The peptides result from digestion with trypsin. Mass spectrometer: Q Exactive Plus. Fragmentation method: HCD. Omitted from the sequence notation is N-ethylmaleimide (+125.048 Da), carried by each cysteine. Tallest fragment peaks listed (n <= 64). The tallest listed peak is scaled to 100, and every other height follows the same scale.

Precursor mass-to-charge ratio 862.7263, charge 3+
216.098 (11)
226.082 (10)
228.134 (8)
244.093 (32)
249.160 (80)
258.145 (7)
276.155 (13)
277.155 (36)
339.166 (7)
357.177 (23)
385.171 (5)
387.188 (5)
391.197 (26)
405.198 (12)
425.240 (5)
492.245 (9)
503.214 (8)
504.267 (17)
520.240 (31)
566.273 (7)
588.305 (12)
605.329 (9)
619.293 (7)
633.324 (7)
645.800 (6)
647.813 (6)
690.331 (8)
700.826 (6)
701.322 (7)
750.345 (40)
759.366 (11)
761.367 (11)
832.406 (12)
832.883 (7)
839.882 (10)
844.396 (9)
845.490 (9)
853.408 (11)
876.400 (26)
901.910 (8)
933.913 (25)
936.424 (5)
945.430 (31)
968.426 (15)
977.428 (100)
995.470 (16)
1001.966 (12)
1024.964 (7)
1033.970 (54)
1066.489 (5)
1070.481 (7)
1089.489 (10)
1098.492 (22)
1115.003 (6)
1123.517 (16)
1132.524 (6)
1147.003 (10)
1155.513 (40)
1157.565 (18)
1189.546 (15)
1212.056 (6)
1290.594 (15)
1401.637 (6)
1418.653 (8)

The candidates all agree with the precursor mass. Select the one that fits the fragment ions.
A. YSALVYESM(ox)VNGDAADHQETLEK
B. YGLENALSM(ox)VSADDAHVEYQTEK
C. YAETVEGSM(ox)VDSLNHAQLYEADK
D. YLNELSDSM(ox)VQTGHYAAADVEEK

Result: D, YLNELSDSM(ox)VQTGHYAAADVEEK. Matching b and y ions: 3 for A, 3 for B, 2 for C and 26 for D.

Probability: 0.99
Fragment matches: NE-CO internal = 216.098 | NE-H2O internal = 226.082 | LN internal = 228.134 | NE internal = 244.093 | a(2) = 249.160 | y(2)-H2O = 258.145 | y(2) = 276.155 | b(2) = 277.155 | LNE-H2O internal = 339.166 | LNE internal = 357.177 | y(3)-H2O = 387.188 | b(3) = 391.197 | y(3) = 405.198 | a(4) = 492.245 | b(4)-NH3 = 503.214 | y(4) = 504.267 | b(4) = 520.240 | a(5) = 605.329 | y(5) = 619.293 | b(5) = 633.324 | y(12) 2+ = 645.800 | y(6) = 690.331 | y(13)-H2O 2+ = 700.826 | y(13)-NH3 2+ = 701.322 | y(14) 2+ = 759.366 | y(7) = 761.367 | y(8) = 832.406 | y(15) 2+ = 832.883 | y(16)-CH4SO 2+ = 844.396 | y(16) 2+ = 876.400 | y(17)-CH4SO 2+ = 901.910 | y(17) 2+ = 933.913 | y(18)-CH4SO 2+ = 945.430 | y(18)-H2O 2+ = 968.426 | y(18) 2+ = 977.428 | y(9) = 995.470 | y(19)-CH4SO 2+ = 1001.966 | y(19)-H2O 2+ = 1024.964 | y(19) 2+ = 1033.970 | y(20)-CH4SO 2+ = 1066.489 | y(20)-H2O 2+ = 1089.489 | y(20) 2+ = 1098.492 | y(21)-CH4SO 2+ = 1123.517 | y(10) = 1132.524 | b(21)-H2O 2+ = 1147.003 | y(21) 2+ = 1155.513 | y(11) = 1189.546 | y(22) 2+ = 1212.056 | y(12) = 1290.594 | y(13)-NH3 = 1401.637 | y(13) = 1418.653